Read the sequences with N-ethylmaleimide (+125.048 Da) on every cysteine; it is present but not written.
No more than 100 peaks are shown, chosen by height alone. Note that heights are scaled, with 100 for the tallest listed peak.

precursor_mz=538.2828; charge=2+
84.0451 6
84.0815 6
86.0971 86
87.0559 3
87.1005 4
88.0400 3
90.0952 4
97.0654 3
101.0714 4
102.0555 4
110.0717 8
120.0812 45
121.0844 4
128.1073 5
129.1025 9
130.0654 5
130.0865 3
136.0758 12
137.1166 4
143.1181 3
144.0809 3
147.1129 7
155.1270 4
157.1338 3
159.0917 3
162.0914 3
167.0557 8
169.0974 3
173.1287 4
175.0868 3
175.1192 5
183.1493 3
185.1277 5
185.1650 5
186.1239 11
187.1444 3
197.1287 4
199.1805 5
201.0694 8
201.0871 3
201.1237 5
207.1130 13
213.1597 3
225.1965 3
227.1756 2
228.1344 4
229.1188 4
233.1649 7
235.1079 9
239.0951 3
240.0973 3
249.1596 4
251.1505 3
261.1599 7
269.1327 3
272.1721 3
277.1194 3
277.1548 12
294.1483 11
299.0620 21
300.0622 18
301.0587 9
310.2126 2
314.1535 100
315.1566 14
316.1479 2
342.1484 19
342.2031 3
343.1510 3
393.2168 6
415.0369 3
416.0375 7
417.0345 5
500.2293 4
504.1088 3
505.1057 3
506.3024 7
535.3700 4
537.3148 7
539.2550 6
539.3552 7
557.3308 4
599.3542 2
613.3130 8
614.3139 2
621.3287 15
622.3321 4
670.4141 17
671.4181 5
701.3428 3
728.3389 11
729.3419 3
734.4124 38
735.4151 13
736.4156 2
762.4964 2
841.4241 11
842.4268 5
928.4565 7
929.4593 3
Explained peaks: 147.11: y1, 294.15: y2, 393.22: y3, 506.30: y4, 621.33: y5, 734.41: y6, 342.15: b2, 129.10: y1-H2O, 130.09: y1-NH3, 277.12: y2-NH3, 557.33: y5-CH4SO, 670.41: y6-CH4SO, 201.07: a1, 314.15: a2, 185.17: LV-CO internal, 199.18: II-CO internal, 201.12: ID-CO internal, 213.16: LV internal, 227.18: II internal, 229.12: ID internal, 342.20: IID internal, 84.08: immonium K-NH3, 86.10: immonium L/I, 88.04: immonium D, 87.10: immonium L/I+i, 315.16: a2+i, 343.15: b2+i, 622.33: y5+i, 671.42: y6-CH4SO+i, 735.42: y6+i, 736.42: y6+2i
Leading candidate: CIIDLVM(ox)K, secure
Mods: oxidation on M7; Chemical formula: C47H82N10O14S2; Mass error: +5.3 ppm; Backbone bonds with an ion: 6 of 7; Neutral mass: 1074.551 Da
Likely also present: FSLDLCPR (2+), giving 175.12: y1, 235.11: b2, 272.17: y2, 500.23: y3, 613.31: y4, 728.34: y5, 841.42: y6, 928.46: y7

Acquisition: The sample analysed here came from Drosophila melanogaster. Sample conditions: strain: S2R+; material: cells; silac mix: Hakai knockdown (heavy) vs lacZ control knockdown (light), forward. Protein cleavage by trypsin. MS/MS on Q Exactive Plus, fragmentation by HCD.